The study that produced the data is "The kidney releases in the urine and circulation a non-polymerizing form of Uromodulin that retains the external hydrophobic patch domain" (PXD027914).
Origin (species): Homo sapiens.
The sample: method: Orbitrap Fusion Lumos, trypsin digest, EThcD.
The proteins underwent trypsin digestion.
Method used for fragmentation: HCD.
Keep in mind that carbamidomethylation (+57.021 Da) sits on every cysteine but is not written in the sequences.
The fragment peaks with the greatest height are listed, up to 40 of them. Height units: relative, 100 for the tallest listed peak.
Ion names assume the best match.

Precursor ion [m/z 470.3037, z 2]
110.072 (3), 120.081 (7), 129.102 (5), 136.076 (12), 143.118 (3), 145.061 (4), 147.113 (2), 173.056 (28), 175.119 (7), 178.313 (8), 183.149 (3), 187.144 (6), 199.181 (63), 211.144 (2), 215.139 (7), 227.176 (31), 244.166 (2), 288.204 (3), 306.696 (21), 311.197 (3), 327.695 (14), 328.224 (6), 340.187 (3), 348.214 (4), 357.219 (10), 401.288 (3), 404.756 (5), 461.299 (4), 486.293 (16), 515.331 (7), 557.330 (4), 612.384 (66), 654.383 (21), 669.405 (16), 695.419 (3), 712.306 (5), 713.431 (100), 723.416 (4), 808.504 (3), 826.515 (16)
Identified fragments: 175.119 y1, 288.204 y2, 401.288 y3, 515.331 y4, 612.384 y5, 306.696 y5²⁺, 713.431 y6, 357.219 y6²⁺, 826.515 y7, 227.176 b2, 328.224 b3, 695.419 y6-H2O, 348.214 y6-H2O²⁺, 808.504 y7-H2O, 404.756 y7-H2O²⁺, 199.181 a2, 461.299 prec-H2O²⁺, 187.144 internal-IT-CO, 215.139 internal-IT
Possible peptides:
- IITPNILR, probability 99%
Formula: C43H78N12O11
Error: +1.6 ppm
Share of listed intensity explained: 68%
Bonds covered: 7 of 7
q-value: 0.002
From protein: Complement C3 (C3, P01024)
Residues: 28-35
Protein's organism: Homo sapiens
Precursor neutral mass: 938.593 Da
Cleavage: one end was not made by the enzyme
Order taken from the database: none